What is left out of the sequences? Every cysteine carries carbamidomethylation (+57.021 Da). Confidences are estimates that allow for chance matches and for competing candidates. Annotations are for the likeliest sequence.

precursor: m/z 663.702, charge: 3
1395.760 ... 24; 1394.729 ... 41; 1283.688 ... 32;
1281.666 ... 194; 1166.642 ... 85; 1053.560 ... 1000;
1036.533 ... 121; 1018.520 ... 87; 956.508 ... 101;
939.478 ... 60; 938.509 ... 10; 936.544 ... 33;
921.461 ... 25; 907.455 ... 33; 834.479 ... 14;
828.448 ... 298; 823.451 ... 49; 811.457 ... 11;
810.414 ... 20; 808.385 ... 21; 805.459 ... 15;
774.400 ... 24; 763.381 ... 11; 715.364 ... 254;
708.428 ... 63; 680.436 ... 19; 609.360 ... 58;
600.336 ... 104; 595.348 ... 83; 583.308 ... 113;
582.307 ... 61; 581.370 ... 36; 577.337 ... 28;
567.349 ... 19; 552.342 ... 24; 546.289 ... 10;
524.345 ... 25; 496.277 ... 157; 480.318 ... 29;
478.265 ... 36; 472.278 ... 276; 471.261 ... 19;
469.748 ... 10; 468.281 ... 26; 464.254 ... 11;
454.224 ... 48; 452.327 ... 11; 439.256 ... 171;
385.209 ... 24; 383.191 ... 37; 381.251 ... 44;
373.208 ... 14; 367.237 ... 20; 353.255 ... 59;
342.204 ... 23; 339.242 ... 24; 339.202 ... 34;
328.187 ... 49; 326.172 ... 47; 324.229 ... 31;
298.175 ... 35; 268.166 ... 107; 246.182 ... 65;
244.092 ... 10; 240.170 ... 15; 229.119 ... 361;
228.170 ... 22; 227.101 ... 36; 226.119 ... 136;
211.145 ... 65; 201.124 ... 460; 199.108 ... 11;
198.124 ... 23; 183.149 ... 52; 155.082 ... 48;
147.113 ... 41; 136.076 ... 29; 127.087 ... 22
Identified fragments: 147.113 -> y1+, 246.182 -> y2+, 472.278 -> y4+, 600.336 -> y5+, 715.364 -> y6+, 828.448 -> y7+, 956.508 -> y8+, 1053.560 -> y9+, 1166.642 -> y10+, 1281.666 -> y11+, 229.119 -> b2+, 328.187 -> b3+, 385.209 -> b4+, 595.348 -> b6+, 708.428 -> b7+, 823.451 -> b8+, 936.544 -> b9+, 228.170 -> y2-H2O+, 583.308 -> y5-NH3+, 939.478 -> y8-NH3+, 469.748 -> y8-H2O++, 1036.533 -> y9-NH3+, 464.254 -> b5-H2O+, 577.337 -> b6-H2O+, 201.124 -> a2+, 567.349 -> a6+, 680.436 -> a7+, 127.087 -> int. GP-CO, 155.082 -> int. GP, 183.149 -> int. PL-CO, 198.124 -> int. PQ-CO, 199.108 -> int. PE-CO, 211.145 -> int. PL, 226.119 -> int. PQ, 227.101 -> int. PE, 244.092 -> int. DQ, 268.166 -> int. GPL, 324.229 -> int. PLI, 326.172 -> int. DLP, 339.202 -> int. LPQ, 342.204 -> int. LID, 367.237 -> int. LVGP, 381.251 -> int. GPLI, 439.256 -> int. PLID, 552.342 -> int. PLIDL
Peptide call: DLVGPLIDLPQIDQPEVK
P(correct): 99%
Elemental formula: C90H149N21O29
Calculated mass: 1988.0830 Da
From protein: Hrp65 protein-like (LOC113497793, A0A7E5VYF5)
Location: 266-283
Protein's organism: Trichoplusia ni
Measured neutral mass: 1988.084 Da

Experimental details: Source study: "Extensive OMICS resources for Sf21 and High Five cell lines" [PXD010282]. The study's record names Spodoptera frugiperda and Trichoplusia ni. Sample conditions: strain: High Five; material: cells; extract: tryptic peptides, high pH reversed-phase prefractionated; method: MaxQuant Andromeda peak list, HCD FTMS. For digestion, trypsin was used. Fragment peaks have been charge-reduced to 1+ wherever their charge could be determined.